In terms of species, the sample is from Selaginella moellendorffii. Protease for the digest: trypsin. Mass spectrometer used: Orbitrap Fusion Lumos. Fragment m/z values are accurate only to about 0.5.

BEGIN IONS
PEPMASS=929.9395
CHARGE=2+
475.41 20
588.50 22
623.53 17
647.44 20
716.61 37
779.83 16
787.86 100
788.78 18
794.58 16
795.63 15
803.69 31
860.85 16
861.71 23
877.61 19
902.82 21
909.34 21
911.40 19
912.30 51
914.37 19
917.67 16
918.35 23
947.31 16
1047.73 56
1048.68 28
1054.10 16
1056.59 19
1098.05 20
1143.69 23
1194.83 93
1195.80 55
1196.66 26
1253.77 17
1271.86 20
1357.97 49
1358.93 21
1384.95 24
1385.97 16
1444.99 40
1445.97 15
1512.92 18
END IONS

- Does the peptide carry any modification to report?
  None.

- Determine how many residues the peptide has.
  17 amino acid residues.

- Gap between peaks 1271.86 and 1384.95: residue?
  Measured gap 113.09 versus residue mass 113.08: a match to leucine or isoleucine (L/I).

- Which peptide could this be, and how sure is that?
  DGELSYFDESGAIQSIK
Estimated confidence: firm, 99%

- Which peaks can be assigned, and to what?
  {"475.41": "y4", "588.50": "y5", "647.44": "b6-H2O", "716.61": "y7", "779.83": "y14²⁺", "794.58": "b7-H2O", "803.69": "y8", "1047.73": "y10", "1048.68": "y10 iso1", "1056.59": "b9", "1143.69": "b10", "1194.83": "y11", "1195.80": "y11 iso1", "1253.77": "b12-H2O", "1271.86": "b12", "1357.97": "y12", "1358.93": "y12 iso1", "1384.95": "b13", "1385.97": "b13 iso1", "1444.99": "y13", "1445.97": "y13 iso1", "1512.92": "b14"}

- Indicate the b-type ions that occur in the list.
  b9, b10, b12, b13 and b14.